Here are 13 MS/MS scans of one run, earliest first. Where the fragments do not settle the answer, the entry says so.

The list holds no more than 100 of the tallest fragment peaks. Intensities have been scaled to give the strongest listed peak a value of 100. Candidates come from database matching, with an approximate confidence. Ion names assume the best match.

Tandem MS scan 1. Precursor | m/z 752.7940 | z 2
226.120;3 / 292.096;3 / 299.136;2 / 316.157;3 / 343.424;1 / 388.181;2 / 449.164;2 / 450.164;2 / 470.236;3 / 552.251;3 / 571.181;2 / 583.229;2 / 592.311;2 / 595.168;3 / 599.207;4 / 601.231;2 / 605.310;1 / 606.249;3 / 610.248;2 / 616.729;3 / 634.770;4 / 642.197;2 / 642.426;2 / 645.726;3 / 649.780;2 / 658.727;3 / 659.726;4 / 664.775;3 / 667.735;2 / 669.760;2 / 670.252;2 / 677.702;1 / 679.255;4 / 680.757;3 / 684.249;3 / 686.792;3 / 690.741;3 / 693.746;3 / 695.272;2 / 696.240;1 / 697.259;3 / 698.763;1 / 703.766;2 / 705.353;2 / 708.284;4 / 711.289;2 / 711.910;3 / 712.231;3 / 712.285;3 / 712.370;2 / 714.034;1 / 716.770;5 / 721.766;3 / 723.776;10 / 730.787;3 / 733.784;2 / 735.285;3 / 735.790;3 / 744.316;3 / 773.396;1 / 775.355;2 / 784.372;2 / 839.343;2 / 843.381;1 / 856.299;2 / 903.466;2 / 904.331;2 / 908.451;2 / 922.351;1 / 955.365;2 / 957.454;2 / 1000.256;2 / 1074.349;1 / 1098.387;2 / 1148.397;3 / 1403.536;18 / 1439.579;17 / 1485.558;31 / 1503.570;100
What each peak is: nothing assigned
Best hit: no reliable match

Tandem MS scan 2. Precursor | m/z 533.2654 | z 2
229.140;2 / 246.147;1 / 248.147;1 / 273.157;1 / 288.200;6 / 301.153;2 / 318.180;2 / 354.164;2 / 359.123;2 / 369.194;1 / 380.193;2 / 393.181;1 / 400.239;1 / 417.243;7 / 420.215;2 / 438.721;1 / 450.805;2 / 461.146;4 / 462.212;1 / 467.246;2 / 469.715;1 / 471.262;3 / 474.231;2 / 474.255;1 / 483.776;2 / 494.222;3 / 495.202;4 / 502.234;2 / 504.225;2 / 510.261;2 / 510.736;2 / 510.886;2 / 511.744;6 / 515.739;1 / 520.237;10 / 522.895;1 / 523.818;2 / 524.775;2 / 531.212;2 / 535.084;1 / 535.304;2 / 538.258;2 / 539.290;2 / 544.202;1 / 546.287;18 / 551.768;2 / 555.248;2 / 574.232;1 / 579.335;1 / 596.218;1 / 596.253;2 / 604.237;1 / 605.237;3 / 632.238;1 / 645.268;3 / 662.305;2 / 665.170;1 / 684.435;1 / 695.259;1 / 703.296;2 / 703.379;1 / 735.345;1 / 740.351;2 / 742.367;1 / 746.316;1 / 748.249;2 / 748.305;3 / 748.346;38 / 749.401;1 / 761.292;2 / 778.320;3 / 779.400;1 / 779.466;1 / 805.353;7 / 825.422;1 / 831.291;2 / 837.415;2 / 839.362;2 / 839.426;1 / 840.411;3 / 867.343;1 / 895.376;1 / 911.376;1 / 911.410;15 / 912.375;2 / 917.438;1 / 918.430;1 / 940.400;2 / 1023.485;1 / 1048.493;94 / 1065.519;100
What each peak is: nothing assigned
Best hit: no reliable match

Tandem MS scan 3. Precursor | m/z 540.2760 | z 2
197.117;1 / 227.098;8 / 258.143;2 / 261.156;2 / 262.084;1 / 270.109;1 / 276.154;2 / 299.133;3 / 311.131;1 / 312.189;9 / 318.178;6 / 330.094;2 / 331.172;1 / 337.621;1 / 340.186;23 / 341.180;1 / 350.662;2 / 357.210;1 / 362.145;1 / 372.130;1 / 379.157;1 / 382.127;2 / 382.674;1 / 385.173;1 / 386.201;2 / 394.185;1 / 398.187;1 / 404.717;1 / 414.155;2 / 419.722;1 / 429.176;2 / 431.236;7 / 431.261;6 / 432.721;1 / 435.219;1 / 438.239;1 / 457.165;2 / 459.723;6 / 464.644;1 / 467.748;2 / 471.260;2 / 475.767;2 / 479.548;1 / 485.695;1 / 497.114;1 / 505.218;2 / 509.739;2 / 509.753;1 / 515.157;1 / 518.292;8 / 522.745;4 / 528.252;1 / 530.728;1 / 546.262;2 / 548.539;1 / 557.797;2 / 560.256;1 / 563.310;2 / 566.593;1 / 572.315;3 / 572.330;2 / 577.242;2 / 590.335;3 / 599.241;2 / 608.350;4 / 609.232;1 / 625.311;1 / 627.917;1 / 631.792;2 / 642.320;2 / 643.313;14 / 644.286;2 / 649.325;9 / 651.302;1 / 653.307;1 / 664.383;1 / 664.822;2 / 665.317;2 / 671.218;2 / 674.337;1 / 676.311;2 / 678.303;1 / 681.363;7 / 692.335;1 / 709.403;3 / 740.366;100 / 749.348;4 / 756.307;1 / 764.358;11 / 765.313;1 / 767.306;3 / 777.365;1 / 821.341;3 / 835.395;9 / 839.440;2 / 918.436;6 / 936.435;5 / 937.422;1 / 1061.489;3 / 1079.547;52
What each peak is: nothing assigned
Best hit: no reliable match

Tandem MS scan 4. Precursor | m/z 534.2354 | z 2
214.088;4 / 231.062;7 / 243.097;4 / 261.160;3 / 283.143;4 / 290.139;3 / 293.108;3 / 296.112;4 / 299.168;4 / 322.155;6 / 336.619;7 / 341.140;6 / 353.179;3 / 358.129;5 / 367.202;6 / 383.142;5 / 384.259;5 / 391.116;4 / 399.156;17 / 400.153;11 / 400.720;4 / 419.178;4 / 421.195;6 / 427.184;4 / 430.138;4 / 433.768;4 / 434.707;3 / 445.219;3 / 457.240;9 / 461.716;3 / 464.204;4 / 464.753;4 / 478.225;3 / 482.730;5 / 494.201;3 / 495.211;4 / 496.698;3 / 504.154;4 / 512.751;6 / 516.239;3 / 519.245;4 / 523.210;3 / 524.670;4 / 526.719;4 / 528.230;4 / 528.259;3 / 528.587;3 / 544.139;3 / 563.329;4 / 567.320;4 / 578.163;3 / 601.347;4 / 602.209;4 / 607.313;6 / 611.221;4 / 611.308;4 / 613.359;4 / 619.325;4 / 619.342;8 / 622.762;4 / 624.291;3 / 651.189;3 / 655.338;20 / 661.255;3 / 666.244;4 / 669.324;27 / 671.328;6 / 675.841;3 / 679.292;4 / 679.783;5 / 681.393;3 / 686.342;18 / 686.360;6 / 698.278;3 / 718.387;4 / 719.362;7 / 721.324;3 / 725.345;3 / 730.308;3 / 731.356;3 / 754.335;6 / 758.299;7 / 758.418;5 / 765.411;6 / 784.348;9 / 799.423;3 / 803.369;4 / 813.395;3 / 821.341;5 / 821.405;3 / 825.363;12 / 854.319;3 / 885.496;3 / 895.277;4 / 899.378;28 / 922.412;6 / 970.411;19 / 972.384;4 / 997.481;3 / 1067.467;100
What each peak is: nothing assigned
Best hit: no confident match

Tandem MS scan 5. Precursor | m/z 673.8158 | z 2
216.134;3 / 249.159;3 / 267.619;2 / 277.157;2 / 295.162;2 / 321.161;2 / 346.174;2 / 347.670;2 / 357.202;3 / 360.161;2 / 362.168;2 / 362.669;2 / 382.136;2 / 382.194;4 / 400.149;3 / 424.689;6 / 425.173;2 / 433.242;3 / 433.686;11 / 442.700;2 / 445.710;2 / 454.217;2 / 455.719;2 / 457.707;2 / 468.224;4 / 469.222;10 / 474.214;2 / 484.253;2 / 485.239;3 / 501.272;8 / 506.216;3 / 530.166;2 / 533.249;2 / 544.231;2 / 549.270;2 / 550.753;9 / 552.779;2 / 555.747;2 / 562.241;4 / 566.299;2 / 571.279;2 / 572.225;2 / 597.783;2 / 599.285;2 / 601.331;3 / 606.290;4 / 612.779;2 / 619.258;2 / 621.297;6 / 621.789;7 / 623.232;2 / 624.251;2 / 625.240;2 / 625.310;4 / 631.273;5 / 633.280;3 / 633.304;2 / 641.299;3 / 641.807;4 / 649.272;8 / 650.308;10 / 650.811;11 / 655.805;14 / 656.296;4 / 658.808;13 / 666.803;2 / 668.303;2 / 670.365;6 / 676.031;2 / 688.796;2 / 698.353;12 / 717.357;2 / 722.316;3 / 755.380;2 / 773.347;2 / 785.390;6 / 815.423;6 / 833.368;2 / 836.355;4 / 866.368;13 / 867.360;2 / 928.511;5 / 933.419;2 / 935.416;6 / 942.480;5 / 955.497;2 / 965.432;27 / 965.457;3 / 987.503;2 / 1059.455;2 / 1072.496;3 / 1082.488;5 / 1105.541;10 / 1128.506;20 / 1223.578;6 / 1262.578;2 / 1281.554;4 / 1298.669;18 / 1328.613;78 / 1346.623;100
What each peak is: nothing assigned
Best hit: no reliable match

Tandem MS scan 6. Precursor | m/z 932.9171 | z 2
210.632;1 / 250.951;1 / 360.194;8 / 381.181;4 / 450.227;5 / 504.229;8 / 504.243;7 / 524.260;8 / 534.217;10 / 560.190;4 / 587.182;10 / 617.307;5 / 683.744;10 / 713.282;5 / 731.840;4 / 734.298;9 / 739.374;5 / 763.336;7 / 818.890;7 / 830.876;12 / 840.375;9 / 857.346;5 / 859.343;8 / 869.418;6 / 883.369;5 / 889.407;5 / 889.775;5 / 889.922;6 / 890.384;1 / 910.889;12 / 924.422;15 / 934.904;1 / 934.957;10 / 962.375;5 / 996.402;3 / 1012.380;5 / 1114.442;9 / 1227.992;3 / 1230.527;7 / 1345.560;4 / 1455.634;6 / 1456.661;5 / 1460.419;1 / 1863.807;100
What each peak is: nothing assigned
Best hit: unidentified

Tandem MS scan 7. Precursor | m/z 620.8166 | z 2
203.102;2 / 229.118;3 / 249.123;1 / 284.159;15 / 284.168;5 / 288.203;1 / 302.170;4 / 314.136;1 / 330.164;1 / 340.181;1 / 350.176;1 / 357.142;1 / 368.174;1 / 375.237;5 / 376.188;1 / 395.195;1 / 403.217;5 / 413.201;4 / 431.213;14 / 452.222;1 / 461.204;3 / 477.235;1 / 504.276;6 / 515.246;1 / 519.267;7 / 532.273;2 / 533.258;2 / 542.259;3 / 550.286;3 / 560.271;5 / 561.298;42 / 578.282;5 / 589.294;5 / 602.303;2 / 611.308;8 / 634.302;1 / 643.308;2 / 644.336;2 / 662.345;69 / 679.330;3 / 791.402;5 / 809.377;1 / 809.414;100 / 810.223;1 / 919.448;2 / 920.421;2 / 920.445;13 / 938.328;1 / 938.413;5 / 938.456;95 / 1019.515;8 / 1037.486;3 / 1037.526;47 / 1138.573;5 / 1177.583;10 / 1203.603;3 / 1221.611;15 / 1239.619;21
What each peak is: nothing assigned
Best hit: unidentified
Some peaks fit a peptide that may have been co-isolated: TTVEFTGESLR, charge 2, m/z 620.32; its peaks: b2 203.102, y2 288.203, b3 302.170, y3 375.237, b4 431.213, y4 504.276, y5 561.298, b5 578.282, y6 662.345, b6 679.330, y7 809.414, y8 938.456, y9 1037.526, y10 1138.573

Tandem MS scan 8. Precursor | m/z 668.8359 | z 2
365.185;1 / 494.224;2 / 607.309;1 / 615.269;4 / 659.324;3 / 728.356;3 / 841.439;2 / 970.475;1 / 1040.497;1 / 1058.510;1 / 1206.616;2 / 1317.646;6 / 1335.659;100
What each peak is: nothing assigned
Best hit: none found

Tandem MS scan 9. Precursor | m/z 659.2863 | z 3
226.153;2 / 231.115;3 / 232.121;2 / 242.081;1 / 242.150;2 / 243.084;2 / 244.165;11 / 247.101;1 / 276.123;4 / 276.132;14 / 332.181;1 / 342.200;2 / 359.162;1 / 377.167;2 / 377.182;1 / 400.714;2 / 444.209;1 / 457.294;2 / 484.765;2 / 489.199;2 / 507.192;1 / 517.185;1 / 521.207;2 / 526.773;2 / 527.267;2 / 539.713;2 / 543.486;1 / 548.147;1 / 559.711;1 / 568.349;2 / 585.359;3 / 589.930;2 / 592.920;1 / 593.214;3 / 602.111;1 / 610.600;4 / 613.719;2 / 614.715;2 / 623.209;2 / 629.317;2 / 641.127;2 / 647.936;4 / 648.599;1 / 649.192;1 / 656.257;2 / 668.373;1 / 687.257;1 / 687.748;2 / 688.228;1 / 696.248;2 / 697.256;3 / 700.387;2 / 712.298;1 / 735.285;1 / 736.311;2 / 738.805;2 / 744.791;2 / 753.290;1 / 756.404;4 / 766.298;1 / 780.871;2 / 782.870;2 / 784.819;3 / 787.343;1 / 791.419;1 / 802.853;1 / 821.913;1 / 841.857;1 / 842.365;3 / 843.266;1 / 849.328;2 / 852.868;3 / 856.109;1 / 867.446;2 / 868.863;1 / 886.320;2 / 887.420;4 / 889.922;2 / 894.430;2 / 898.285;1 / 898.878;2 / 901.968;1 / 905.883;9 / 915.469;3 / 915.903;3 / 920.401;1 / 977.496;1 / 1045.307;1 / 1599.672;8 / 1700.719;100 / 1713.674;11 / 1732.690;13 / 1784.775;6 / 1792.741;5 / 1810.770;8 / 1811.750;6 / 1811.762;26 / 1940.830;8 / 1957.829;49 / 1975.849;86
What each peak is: nothing assigned
Best hit: no reliable match

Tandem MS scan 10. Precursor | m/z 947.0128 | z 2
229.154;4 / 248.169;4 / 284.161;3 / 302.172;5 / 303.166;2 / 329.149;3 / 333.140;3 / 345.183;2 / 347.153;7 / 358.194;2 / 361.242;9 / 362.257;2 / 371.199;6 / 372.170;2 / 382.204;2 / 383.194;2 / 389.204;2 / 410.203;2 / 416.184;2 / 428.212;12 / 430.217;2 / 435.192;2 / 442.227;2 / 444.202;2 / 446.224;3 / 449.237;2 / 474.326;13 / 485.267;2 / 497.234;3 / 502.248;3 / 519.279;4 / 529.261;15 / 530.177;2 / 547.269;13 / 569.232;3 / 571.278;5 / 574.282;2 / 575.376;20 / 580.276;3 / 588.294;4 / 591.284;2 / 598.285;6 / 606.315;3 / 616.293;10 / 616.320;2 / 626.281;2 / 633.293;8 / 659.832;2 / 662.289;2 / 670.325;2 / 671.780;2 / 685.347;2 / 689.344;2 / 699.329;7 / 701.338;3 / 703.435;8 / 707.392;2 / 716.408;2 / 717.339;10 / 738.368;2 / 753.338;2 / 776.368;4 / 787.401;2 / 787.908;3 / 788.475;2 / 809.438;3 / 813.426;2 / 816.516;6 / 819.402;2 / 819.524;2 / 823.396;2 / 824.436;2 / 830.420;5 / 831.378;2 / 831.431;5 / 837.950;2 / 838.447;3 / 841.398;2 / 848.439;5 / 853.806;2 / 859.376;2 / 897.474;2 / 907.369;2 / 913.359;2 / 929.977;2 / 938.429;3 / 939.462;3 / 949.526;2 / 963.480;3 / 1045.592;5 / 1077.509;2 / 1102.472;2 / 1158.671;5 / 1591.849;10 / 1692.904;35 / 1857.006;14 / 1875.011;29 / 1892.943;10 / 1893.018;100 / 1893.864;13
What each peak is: nothing assigned
Best hit: unidentified

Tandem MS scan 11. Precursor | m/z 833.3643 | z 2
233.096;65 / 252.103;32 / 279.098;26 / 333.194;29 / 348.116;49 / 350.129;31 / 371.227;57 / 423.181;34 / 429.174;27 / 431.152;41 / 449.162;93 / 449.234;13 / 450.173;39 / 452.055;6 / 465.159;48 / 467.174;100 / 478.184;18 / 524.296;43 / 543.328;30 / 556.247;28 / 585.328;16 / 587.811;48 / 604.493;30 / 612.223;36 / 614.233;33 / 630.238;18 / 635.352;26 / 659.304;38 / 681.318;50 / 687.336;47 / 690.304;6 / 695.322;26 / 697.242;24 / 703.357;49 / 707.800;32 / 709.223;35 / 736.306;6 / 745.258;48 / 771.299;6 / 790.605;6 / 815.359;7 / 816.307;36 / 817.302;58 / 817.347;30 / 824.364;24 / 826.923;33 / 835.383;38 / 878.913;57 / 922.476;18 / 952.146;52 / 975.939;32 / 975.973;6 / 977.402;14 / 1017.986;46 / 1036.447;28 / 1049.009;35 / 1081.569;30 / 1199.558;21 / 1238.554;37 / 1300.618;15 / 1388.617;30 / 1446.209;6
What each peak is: nothing assigned
Best hit: unidentified

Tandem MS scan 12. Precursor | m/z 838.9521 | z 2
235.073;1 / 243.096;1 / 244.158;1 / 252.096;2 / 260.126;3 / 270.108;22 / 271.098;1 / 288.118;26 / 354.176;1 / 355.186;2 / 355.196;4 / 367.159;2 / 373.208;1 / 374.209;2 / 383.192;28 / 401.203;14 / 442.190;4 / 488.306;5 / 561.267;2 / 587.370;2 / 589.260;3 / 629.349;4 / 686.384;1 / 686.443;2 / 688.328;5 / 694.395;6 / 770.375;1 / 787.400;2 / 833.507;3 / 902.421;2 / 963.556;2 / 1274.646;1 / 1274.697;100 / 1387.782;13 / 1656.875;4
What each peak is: nothing assigned
Best hit: unknown
Some peaks fit a peptide that may have been co-isolated: DATIPTNEFVVDIIK, charge 2, m/z 837.95; its peaks: b3 288.118, b4 401.203, y4 488.306, y6 686.443, y7 833.507, y11 1274.697, y12 1387.782

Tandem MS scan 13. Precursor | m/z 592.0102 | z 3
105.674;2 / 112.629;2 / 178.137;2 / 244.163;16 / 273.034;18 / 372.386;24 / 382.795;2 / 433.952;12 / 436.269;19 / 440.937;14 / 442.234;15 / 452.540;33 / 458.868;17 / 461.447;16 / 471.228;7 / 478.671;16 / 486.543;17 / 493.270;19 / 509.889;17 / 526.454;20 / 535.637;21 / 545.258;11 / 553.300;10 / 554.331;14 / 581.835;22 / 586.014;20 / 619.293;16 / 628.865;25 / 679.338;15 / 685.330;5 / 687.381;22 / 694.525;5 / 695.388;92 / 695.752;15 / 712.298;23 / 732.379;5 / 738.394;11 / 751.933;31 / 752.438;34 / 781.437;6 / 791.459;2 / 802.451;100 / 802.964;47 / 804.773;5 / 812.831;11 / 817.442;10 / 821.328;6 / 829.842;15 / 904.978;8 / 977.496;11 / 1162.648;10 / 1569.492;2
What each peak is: nothing assigned
Best hit: no confident match

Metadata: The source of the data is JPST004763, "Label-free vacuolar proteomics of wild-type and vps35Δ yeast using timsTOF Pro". The sample material stems from Saccharomyces cerevisiae. Vacuoles were isolated from wild-type and vps35 deletion Saccharomyces cerevisiae grown to stationary phase and analysed by label-free proteomics. The aim was to identify retromer cargoes that accumulate in vacuoles when the retromer subunit Vps35 is missing. Experimental condition: strain: BY4741; material: isolated vacuoles; genotype: vps35 deletion; time: stationary phase. enzyme=trypsin. Instrument: timsTOF Pro.